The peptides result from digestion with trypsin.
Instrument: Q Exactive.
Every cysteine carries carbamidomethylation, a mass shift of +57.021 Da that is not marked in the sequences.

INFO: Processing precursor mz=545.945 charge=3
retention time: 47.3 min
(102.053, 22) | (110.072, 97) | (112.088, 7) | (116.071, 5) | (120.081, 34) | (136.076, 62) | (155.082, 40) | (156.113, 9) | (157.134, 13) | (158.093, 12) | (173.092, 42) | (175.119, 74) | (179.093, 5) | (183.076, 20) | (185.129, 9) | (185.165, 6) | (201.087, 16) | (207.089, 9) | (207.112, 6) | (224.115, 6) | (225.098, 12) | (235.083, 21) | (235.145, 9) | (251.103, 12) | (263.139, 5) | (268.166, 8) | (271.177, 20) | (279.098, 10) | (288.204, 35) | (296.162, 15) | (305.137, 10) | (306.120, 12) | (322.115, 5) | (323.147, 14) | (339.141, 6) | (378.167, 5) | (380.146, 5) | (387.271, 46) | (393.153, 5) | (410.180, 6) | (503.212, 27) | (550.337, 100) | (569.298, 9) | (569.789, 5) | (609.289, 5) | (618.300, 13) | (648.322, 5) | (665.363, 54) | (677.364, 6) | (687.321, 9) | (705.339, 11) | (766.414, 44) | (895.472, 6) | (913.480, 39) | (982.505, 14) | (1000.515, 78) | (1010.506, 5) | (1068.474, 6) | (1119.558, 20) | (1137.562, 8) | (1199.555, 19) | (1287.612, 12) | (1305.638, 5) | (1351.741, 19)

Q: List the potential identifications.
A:
1. EALANHSFTDYVIR (99%)

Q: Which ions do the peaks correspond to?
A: y1 (175.119); y2 (288.204); y3 (387.271); y4 (550.337); y5 (665.363); y6 (766.414); y7 (913.480); y8 (1000.515); y9 (1137.562); b2 (201.087); y1-NH3 (158.093); y2-NH3 (271.177); y7-H2O (895.472); y8-H2O (982.505); y9-H2O (1119.558); y11-NH3 (1305.638); b2-H2O (183.076); b3-H2O (296.162); b6-H2O (618.300); b7-H2O (705.339); b10-H2O (1068.474); a1 (102.053); a2 (173.092); int AL-CO (157.134); int AL (185.129); int HS-H2O (207.089); int HS (225.098); int YV-CO (235.145); int DY-CO (251.103); int YV (263.139); int DY (279.098); int ANH (323.147); int NHS (339.141); int DYV (378.167); int TDY (380.146); int ANHS (410.180); H immonium (110.072); R-NH3 immonium (112.088); F immonium (120.081); Y immonium (136.076)

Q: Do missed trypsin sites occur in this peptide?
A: It has none.

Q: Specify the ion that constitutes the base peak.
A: The ion y4 accounts for m/z 550.337: the last 4 residues (YVIR), charge 1+.